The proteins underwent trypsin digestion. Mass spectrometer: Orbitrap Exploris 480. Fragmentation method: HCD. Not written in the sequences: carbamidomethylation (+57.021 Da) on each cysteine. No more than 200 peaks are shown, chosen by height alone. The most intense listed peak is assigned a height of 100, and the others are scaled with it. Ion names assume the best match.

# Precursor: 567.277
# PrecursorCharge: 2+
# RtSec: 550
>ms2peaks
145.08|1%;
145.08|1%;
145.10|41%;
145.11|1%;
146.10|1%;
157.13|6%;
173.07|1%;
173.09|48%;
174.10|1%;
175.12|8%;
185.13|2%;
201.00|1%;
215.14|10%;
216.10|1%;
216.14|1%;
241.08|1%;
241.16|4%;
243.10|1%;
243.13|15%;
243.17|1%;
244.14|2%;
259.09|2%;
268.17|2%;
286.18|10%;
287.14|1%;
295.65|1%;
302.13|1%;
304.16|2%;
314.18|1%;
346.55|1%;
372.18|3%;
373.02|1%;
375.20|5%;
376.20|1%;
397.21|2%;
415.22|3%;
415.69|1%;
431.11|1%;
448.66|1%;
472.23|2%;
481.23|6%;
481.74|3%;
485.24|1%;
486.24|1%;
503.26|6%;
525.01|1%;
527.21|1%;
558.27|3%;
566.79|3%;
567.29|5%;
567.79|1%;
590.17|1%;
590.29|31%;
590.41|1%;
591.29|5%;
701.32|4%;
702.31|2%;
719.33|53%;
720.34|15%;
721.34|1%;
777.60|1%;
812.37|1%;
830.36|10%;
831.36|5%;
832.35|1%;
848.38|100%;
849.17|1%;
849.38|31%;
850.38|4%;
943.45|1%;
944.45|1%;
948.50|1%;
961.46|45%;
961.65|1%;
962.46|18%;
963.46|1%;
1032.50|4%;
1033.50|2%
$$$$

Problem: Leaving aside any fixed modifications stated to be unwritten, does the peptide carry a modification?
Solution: Negative.

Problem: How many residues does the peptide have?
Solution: It has 10 residues.

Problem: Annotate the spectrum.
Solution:
m/z 175.12: y1
m/z 304.16: y2
m/z 375.20: y3
m/z 503.26: y4
m/z 590.29: y5
m/z 295.65: y5++
m/z 719.33: y6
m/z 848.38: y7
m/z 961.46: y8
m/z 481.23: y8++
m/z 1032.50: y9
m/z 173.09: b2
m/z 286.18: b3
m/z 415.22: b4
m/z 287.14: y2-NH3
m/z 701.32: y6-H2O
m/z 702.31: y6-NH3
m/z 830.36: y7-H2O
m/z 415.69: y7-H2O++
m/z 943.45: y8-H2O
m/z 472.23: y8-H2O++
m/z 268.17: b3-H2O
m/z 397.21: b4-H2O
m/z 145.10: a2
m/z 558.27: precursor-H2O++
m/z 157.13: int(AI-CO)
m/z 185.13: int(AI)
m/z 215.14: int(IE-CO)
m/z 216.10: int(SQ)
m/z 241.08: int(EE-H2O)
m/z 243.13: int(IE)
m/z 259.09: int(EE)
m/z 372.18: int(IEE)
m/z 146.10: a2 M+1
m/z 174.10: b2 M+1
m/z 216.14: int(IE-CO) M+1
m/z 244.14: int(IE) M+1
m/z 376.20: y3 M+1
m/z 481.74: y8++ M+1
m/z 591.29: y5 M+1
m/z 720.34: y6 M+1
m/z 721.34: y6 M+2
m/z 831.36: y7-H2O M+1
m/z 849.38: y7 M+1
m/z 850.38: y7 M+2
m/z 944.45: y8-H2O M+1
m/z 962.46: y8 M+1
m/z 1033.50: y9 M+1

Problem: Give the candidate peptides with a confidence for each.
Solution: TAIEESQAER, 99%

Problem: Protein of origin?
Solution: Prolyl 3-hydroxylase 1 (P3h1, Q3V1T4), residues 573 to 582.

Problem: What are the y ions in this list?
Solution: y1, y2, y3, y4, y5, y6, y7, y8 and y9.